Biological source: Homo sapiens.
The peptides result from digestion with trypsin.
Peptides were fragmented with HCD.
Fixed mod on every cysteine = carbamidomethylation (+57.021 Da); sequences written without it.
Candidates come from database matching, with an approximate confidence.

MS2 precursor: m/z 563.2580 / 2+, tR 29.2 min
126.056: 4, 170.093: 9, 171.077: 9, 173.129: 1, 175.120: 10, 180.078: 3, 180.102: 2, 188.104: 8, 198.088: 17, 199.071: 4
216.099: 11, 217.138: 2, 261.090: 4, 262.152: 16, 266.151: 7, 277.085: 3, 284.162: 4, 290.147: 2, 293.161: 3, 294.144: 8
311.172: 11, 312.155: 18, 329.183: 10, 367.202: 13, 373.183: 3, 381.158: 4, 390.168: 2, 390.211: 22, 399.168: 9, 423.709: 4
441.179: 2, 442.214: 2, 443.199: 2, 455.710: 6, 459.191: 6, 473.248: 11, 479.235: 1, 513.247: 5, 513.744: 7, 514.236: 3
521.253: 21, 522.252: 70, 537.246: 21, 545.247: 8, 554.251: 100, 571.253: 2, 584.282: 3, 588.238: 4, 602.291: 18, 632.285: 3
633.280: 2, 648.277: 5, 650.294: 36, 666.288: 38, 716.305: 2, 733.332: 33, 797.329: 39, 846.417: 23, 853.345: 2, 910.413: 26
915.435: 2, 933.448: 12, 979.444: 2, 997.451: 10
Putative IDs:
- QSLM[+15.9949]EMQSR (confidence 0.55)
- QSLMEM[+15.9949]QSR (confidence 0.45)
These differ only in where the modification sits.
Source protein: Optineurin (OPTN, Q96CV9)
Residues: 512-520
Organism: Homo sapiens
Measured neutral mass: 1124.501 Da
Annotated peaks (top candidate): 175.120 = y1, 188.104 = a2, 198.088 = b2-H2O, 199.071 = b2-NH3, 216.099 = b2, 261.090 = internal EM, 262.152 = y2, 277.085 = internal M[+15.9949]E, 311.172 = b3-H2O, 312.155 = b3-NH3, 329.183 = b3, 373.183 = y3-NH3, 390.168 = y6-H2O++, 390.211 = y3, 399.168 = y6++, 423.709 = y7-CH4SO++, 455.710 = y7++, 459.191 = b4-NH3, 521.253 = y4, 554.251 = prec-H2O++, 588.238 = b5-NH3, 632.285 = y5-H2O, 650.294 = y5, 733.332 = y6-CH4SO, 797.329 = y6, 846.417 = y7-CH4SO, 910.413 = y7, 933.448 = y8-CH4SO, 979.444 = y8-H2O, 997.451 = y8